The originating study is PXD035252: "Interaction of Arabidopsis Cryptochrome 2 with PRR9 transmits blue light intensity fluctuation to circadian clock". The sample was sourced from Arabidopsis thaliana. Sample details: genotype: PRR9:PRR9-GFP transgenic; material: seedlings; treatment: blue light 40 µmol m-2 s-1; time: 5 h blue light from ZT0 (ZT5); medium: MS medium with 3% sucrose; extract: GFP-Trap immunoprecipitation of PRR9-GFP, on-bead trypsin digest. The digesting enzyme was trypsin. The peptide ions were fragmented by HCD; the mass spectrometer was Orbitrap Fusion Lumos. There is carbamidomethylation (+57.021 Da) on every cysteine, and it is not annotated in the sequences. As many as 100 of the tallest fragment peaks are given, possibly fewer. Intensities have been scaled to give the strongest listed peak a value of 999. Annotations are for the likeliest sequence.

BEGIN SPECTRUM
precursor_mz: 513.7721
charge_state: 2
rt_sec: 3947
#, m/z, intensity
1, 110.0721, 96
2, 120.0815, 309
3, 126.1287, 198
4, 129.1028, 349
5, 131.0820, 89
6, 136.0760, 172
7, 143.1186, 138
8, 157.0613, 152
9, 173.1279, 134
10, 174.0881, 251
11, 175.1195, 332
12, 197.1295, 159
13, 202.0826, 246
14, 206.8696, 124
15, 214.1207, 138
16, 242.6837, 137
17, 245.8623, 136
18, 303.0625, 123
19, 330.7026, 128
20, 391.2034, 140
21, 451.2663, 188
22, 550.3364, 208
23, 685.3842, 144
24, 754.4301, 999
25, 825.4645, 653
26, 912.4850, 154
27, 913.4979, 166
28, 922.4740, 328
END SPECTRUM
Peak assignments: 175.1195 (y1+); 451.2663 (y3+); 550.3364 (y4+); 754.4301 (y6+); 825.4645 (y7+); 202.0826 (b2+); 174.0881 (a2+); 120.0815 (imm. F); 136.0760 (imm. Y)
Candidate sequences:
#1 NSAGFVYLR - very high, 99%
Calculated monoisotopic mass: 1025.5294 Da | Error: +0.2 ppm | Share of listed intensity explained: 53% | Bonds covered: 5 of 8 | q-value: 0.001 | Neutral mass: 1025.530 Da | Stretches of unproven order: N1-S2, G4-F5, Y7-L8